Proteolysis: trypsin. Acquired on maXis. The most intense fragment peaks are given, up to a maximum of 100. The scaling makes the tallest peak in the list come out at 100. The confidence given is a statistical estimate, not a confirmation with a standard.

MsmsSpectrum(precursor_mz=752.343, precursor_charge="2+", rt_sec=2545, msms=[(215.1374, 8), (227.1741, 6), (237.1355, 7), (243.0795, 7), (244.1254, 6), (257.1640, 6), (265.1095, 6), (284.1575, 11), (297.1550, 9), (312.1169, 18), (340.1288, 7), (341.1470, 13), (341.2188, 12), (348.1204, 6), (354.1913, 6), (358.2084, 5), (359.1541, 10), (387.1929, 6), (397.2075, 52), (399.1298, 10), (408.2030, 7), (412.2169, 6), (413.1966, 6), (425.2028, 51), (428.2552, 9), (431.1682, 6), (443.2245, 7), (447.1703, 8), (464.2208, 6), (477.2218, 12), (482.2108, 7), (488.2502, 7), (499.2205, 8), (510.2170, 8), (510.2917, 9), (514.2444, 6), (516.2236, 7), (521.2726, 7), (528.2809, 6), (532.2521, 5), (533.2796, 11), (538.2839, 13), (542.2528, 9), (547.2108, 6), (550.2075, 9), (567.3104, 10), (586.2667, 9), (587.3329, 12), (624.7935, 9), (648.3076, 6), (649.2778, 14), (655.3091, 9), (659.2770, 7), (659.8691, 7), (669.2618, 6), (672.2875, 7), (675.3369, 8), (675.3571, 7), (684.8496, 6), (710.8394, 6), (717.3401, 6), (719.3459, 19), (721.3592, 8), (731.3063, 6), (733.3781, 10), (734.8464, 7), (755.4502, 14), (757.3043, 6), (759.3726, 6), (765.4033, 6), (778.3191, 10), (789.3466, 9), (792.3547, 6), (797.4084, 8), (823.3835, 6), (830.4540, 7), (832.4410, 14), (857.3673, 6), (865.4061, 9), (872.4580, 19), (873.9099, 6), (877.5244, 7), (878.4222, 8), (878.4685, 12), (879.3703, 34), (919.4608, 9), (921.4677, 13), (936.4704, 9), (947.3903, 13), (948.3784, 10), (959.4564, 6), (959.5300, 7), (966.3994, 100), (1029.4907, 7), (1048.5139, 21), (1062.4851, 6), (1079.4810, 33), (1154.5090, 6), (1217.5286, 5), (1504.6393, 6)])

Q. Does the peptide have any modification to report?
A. Yes, it carries cyclisation to pyroglutamate on the N-terminus.

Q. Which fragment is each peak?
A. b3 312.1169, a4 397.2075, b4 425.2028, STEE internal 447.1703, a5 510.2917, b5 538.2839, y5 649.2778, y6 778.3191, y7 879.3703, y8-H2O 948.3784, y8 966.3994, y9 1079.4810

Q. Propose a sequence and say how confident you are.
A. [Gln->pyro-Glu]-QAEIISTEEEESR (almost certain)